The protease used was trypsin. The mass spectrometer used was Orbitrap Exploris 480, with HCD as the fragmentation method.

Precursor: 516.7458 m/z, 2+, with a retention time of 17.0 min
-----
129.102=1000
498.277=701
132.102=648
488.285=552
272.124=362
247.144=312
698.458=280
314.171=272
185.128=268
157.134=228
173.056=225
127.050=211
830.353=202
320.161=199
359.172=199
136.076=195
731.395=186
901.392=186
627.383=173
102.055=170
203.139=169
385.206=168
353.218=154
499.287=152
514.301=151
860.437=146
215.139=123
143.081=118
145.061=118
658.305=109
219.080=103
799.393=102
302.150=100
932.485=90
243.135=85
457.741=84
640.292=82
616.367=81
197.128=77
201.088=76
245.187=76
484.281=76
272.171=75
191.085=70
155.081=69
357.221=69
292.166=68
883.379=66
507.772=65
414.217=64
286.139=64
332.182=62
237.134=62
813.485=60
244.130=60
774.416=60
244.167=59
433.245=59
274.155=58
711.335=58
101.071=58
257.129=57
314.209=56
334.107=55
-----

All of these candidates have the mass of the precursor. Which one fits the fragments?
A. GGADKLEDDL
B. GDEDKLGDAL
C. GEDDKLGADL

Answer: B, GDEDKLGDAL. How many b and y ions match? 2 for A, 9 for B and 5 for C.

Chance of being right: 0.99
Peak labels: [(102.055, "imm(E)"), (132.102, "y1"), (145.061, "a2"), (173.056, "b2"), (185.128, "y2-H2O"), (203.139, "y2"), (286.139, "LGD internal"), (616.367, "y6"), (640.292, "b6-H2O"), (658.305, "b6"), (731.395, "y7"), (830.353, "b8"), (860.437, "y8"), (883.379, "b9-H2O"), (901.392, "b9")]